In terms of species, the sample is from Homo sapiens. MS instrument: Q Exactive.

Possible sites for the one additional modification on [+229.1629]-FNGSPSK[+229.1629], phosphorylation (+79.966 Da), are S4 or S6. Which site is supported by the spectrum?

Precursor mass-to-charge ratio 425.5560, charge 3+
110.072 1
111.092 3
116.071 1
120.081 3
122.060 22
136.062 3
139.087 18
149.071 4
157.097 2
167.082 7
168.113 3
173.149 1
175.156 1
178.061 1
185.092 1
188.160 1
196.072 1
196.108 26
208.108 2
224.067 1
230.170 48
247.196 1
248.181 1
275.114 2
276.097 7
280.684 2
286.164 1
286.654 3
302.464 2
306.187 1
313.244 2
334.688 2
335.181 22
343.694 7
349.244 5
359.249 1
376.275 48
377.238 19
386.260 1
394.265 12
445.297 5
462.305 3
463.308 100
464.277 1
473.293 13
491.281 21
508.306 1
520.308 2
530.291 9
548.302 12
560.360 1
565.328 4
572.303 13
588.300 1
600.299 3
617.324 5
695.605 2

A fit to y3^2 at 280.684, y2 at 463.308 and y3 at 560.360 is obtained with S4 and not with S6. site: S4 | peptide: [+229.1629]-FNGS[+79.9663]PSK[+229.1629].

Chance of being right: 0.99
Labelled peaks: 120.081 -> imm F; 157.097 -> int(PS-CO); 167.082 -> int(PS-H2O); 185.092 -> int(PS); 230.170 -> tag ion; 280.684 -> y3^2; 349.244 -> a1; 359.249 -> y1-NH3; 376.275 -> y1; 377.238 -> b1; 445.297 -> y2-H2O; 463.308 -> y2; 491.281 -> b2; 520.308 -> a3; 530.291 -> b3-H2O; 548.302 -> b3; 560.360 -> y3; 617.324 -> b4-H3PO4